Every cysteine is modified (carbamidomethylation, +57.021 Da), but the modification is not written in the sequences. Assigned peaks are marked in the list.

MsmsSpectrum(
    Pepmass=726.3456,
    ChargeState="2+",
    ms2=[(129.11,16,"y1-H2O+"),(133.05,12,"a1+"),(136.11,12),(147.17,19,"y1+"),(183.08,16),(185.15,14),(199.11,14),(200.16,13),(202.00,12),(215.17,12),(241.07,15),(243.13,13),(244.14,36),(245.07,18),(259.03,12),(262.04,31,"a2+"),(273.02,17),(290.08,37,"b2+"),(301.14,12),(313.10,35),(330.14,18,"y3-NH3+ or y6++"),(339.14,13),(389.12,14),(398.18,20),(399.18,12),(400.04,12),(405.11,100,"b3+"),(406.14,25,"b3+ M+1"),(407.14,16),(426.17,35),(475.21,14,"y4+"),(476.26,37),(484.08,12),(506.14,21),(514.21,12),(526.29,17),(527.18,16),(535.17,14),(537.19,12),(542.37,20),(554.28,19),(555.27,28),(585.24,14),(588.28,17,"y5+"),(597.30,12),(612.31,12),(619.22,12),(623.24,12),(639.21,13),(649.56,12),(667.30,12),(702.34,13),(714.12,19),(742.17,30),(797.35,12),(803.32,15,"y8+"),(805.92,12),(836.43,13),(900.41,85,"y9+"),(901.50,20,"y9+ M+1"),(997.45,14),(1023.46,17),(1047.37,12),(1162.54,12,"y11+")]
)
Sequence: CEDFPGSAIQLSK
Estimated confidence: confident, 99%
Modifications: only the fixed ones
Theoretical neutral mass: 1450.6762 Da
Error: +0.3 ppm
Explained intensity: 34%
Bond coverage: 7 of 12

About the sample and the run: Taxon: Trichodesmium erythraeum IMS101. Experimental condition: strain: IMS101. Digestion of the proteins employed trypsin. Instrument used: Orbitrap Fusion. Fragment m/z values are accurate only to about 0.5.